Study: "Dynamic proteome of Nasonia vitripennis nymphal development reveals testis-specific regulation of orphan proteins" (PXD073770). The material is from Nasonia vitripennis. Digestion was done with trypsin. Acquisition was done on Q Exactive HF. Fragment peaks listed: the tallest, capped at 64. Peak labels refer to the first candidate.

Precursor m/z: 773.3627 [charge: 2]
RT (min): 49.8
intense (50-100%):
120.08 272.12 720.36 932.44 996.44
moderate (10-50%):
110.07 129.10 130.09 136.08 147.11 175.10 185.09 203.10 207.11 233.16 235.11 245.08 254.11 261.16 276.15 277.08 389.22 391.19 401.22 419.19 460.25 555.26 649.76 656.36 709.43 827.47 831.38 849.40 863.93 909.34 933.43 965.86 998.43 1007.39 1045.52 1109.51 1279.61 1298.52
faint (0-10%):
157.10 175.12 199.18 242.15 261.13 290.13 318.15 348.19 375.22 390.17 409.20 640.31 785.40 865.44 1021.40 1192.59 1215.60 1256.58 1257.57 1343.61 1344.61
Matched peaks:
m/z 147.11: y1+ +K
m/z 276.15: y2+ +E
m/z 375.22: y3+ +V
m/z 720.36: y6+ +PTM[+15.9949]
m/z 849.40: y7+ +E
m/z 996.44: y8+ +M[+15.9949]
m/z 1109.51: y9+ +L
m/z 555.26: y9++
m/z 1256.58: y10+ +F
m/z 1343.61: y11+ +S
m/z 203.10: b2+ +TT
m/z 290.13: b3+ +S
m/z 129.10: y1-H2O+
m/z 130.09: y1-NH3+
m/z 656.36: y6-CH4SO+
m/z 785.40: y7-CH4SO+
m/z 831.38: y7-H2O+
m/z 932.44: y8-CH4SO+
m/z 1045.52: y9-CH4SO+
m/z 1192.59: y10-CH4SO+
m/z 1279.61: y11-CH4SO+
m/z 185.09: b2-H2O+
m/z 272.12: b3-H2O+
m/z 419.19: b4-H2O+
m/z 207.11: internal SF-CO
m/z 235.11: internal SF
m/z 261.13: internal LM[+15.9949]
m/z 277.08: internal M[+15.9949]E
m/z 348.19: internal SFL
m/z 390.17: internal LM[+15.9949]E
m/z 120.08: imm F
m/z 1257.57: y10+ 13C
m/z 1344.61: y11+ 13C
Ranked matches: {"TTSFLM[+15.9949]EPTM[+15.9949]VEK": "almost certain, 99%"}
Mods: oxidation on M6 and oxidation on M10 | Calculated mass: 1544.7102 Da | Explained intensity: 65% | Bond coverage: 9 of 12 | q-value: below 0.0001 | From protein: Proteasome subunit alpha type (100114609, A0A7M7QGY6) | Protein positions: 54-66 | Residues whose order the peaks leave open: P8-M10
Further peaks fit a co-eluting peptide: FLQLC[+57.0215]DDEPGHDDSDDSPTR (3+), giving b2+ 261.16, b3+ 389.22, y4+ 460.25, y9+ 1007.39, y12+ 1298.52